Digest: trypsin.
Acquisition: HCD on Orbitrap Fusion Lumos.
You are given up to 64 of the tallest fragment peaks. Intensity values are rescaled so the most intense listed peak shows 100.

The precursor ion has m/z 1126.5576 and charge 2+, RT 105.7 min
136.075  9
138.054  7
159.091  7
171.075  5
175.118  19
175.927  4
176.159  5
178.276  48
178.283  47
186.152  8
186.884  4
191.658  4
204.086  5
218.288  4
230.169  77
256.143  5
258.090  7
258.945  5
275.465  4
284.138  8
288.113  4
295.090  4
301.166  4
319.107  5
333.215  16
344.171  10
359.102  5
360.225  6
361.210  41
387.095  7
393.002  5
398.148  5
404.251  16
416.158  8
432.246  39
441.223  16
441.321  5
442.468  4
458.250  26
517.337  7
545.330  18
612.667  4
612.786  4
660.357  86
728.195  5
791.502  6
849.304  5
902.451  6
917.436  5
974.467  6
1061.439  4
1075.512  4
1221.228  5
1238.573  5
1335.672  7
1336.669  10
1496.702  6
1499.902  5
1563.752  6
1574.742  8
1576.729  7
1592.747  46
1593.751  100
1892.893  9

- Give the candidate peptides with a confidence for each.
  (+229.16)-MALDPC(+57.02)SAYISLNEPWR
Estimated probability: 99%

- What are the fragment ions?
  136.075 -> immonium Y | 159.091 -> immonium W | 175.118 -> y1 | 230.169 -> tag ion | 256.143 -> internal-PW-CO | 258.090 -> internal-PC(+57.02) | 284.138 -> internal-PW | 319.107 -> internal-C(+57.02)SA | 333.215 -> a1 | 344.171 -> y2-NH3 | 361.210 -> b1 | 404.251 -> a2 | 416.158 -> internal-PC(+57.02)SA | 432.246 -> b2 | 441.223 -> y3-NH3 | 458.250 -> y3 | 517.337 -> a3 | 545.330 -> b3 | 660.357 -> b4 | 917.436 -> b6 | 1075.512 -> b8 | 1238.573 -> b9 | 1335.672 -> y11 | 1336.669 -> y11+i | 1574.742 -> y13-H2O | 1592.747 -> y13